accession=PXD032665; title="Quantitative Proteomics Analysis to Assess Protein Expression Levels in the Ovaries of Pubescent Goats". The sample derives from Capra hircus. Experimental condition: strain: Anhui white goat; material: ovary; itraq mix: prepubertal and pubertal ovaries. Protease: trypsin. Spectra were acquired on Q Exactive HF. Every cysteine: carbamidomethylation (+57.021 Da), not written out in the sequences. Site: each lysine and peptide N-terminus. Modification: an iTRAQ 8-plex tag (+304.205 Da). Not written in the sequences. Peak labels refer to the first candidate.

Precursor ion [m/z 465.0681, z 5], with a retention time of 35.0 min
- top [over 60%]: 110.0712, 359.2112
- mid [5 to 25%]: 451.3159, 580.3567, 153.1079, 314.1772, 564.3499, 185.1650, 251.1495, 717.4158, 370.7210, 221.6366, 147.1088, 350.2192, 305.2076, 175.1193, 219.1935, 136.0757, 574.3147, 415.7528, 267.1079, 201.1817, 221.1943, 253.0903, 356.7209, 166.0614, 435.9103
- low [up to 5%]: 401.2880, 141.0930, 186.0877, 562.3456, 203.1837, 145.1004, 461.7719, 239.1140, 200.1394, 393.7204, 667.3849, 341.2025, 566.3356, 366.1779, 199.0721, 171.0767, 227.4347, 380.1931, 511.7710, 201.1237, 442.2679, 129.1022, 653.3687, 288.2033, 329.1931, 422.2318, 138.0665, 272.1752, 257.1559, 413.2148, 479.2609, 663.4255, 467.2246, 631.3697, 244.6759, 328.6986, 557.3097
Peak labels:
451.3159 y1
566.3356 y2
667.3849 y3
442.2679 b1
221.6366 b1²⁺
257.1559 b2²⁺
314.1772 b3²⁺
370.7210 b4²⁺
653.3687 b9²⁺
435.9103 b9³⁺
393.7204 y4-H2O²⁺
557.3097 y7-H2O²⁺
461.7719 b6-H2O²⁺
467.2246 int(TLHD)
479.2609 int(LHDI)
110.0712 immonium H
305.2076 cleaved tag
Candidates: {"HANIVTLHDIVHTDK": 0.99}
Chemical formula: C89[13C]14H169N29[15N]2O29 | Calculated monoisotopic mass: 2320.3113 Da | Mass error: -3.1 ppm | Share of listed intensity explained: 38% | Bonds covered: 8 of 14 | Order not shown by the fragments: V5-D9, I10-H12